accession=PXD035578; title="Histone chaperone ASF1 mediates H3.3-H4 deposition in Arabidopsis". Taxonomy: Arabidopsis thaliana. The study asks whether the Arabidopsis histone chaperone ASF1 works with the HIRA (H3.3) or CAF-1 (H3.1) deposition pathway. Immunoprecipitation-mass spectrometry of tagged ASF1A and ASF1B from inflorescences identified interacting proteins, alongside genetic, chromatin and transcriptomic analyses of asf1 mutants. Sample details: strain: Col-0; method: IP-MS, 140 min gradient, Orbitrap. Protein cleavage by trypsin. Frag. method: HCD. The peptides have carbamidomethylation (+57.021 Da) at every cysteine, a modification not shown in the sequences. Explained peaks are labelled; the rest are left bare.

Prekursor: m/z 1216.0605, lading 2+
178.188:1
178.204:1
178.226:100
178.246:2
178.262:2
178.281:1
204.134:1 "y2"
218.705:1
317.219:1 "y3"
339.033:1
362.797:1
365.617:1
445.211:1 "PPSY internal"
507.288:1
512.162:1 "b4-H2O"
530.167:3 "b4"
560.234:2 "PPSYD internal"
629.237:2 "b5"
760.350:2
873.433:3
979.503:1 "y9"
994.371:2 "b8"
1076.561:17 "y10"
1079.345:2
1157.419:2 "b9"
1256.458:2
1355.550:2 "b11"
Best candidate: (+43.01)-M(+15.99)DSHVYSDYVVPPSYDSLLGK (35%); alternatively something unlisted (65%)
Precursor neutral mass: 2430.106 Da